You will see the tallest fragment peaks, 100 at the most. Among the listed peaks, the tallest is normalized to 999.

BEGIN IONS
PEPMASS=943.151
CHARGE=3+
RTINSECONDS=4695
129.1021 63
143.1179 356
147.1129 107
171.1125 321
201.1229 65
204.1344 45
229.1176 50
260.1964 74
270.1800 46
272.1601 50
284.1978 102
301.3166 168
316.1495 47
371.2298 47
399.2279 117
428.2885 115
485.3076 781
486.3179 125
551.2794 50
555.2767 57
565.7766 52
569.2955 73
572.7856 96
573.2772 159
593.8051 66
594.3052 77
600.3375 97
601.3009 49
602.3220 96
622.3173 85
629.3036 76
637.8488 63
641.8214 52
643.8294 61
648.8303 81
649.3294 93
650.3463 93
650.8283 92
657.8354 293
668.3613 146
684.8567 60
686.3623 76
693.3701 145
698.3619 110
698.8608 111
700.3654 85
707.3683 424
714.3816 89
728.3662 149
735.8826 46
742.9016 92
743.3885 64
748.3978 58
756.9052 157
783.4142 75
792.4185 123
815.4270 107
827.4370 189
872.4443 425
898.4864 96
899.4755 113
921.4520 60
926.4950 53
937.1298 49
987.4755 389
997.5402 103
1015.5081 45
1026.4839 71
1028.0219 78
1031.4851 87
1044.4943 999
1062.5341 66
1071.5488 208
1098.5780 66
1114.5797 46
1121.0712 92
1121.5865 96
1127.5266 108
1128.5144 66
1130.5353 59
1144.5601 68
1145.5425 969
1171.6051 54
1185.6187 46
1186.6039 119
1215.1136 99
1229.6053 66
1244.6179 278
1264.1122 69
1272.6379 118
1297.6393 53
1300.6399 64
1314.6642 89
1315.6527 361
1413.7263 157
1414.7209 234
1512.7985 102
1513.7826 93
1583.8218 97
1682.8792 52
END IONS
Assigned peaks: {"129.1021": "y1-H2O", "143.1179": "a2", "147.1129": "y1", "171.1125": "b2", "201.1229": "internal TV", "229.1176": "internal ID", "260.1964": "y2", "270.1800": "internal VVA", "272.1601": "internal AVT", "284.1978": "b3", "316.1495": "internal IDS", "371.2298": "a4", "399.2279": "b4", "428.2885": "y4", "485.3076": "y5", "569.2955": "b6-H2O", "573.2772": "y12^2", "593.8051": "b11^2", "594.3052": "b11^2 isotope", "600.3375": "y6", "648.8303": "b12-H2O^2", "649.3294": "b12-NH3^2", "657.8354": "b12^2", "668.3613": "b7-H2O", "686.3623": "b7", "698.3619": "b13-H2O^2", "698.8608": "b13-NH3^2", "707.3683": "b13^2", "714.3816": "y7", "748.3978": "b14-NH3^2", "756.9052": "b14^2", "783.4142": "b15-H2O^2", "792.4185": "b15^2", "815.4270": "y8", "872.4443": "y9", "899.4755": "y18^2", "987.4755": "y10", "1026.4839": "y11-H2O", "1028.0219": "y20^2", "1044.4943": "y11", "1062.5341": "y21-H2O^2", "1071.5488": "y21^2", "1114.5797": "b22^2", "1121.0712": "y22^2", "1127.5266": "y12-H2O", "1128.5144": "y12-NH3", "1145.5425": "y12", "1171.6051": "y23^2", "1186.6039": "b11", "1215.1136": "y24^2", "1244.6179": "y13", "1264.1122": "y25-NH3^2", "1272.6379": "y25^2", "1297.6393": "b12-NH3", "1314.6642": "b12", "1315.6527": "y14", "1413.7263": "b13", "1414.7209": "y15", "1512.7985": "b14", "1513.7826": "y16", "1583.8218": "b15", "1682.8792": "b16"}
Peptide: GIIDSTVSEQRQVVAVTGDGTNDGPALK [99%]
PTMs: none | Elemental formula: C118H199N35O45 | Backbone bonds with an ion: 24 of 27 | Organism: Mus musculus | Neutral mass: 2826.431 Da | Residues the ladder does not order: G1-I2, E9-Q10, P25-A26

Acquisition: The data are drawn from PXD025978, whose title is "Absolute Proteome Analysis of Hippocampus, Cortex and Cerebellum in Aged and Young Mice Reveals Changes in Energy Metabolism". This sample is of Mus musculus origin. Conditions of this sample: strain: C57BL/10J; extract: SDS lysate, MED FASP LysC and trypsin digest. Protease used: trypsin. Fragmentation was carried out by HCD, with Q Exactive HF as the instrument.